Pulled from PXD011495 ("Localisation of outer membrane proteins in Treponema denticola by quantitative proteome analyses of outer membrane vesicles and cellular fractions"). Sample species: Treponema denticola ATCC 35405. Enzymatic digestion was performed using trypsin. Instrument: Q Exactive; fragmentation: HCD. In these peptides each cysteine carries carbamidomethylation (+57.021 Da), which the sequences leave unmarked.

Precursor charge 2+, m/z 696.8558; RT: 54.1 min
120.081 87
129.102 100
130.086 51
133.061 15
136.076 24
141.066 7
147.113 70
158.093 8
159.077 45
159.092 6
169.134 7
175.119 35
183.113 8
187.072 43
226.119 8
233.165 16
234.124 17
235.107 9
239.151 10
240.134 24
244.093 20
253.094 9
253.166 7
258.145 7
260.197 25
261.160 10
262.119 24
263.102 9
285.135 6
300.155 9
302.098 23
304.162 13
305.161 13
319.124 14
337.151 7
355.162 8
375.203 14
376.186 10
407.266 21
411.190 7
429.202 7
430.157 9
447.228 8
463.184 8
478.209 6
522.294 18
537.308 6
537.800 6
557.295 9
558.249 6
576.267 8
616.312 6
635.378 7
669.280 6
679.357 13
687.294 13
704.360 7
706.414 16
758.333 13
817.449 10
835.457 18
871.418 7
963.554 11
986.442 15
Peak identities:
129.10 y_1-18
120.08 immonium F
147.11 y_1
130.09 y_1-17
159.08 a_2
187.07 b_2
260.20 y_2
240.13 int. KE-18
302.10 b_3
407.27 y_3
244.09 int. DQ
522.29 y_4
835.46 y_7
233.17 int. FI-28
706.41 y_6
986.44 b_9
687.29 b_6
758.33 b_7
963.55 y_8
817.45 y_7-18
261.16 int. FI
376.19 int. IDF
263.10 int. DF
300.16 int. AID
235.11 int. DF-28
430.16 b_4
635.38 y_5
871.42 b_8
258.15 int. KE
429.20 int. EAID
537.80 y_9-17(2+)
669.28 b_6-18
537.31 y_9-18(2+)
558.25 b_5
Candidate sequences:
  DADQKEAIDFIK (high, 99%)
Chemical formula: C61H97N15O22; Monoisotopic mass: 1391.6933 Da; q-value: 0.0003; From protein: TldD/PmbA family protein (TDE_1293, Q73N62); Protein positions: 112-123; Protein's organism: Treponema denticola; Neutral mass: 1391.697 Da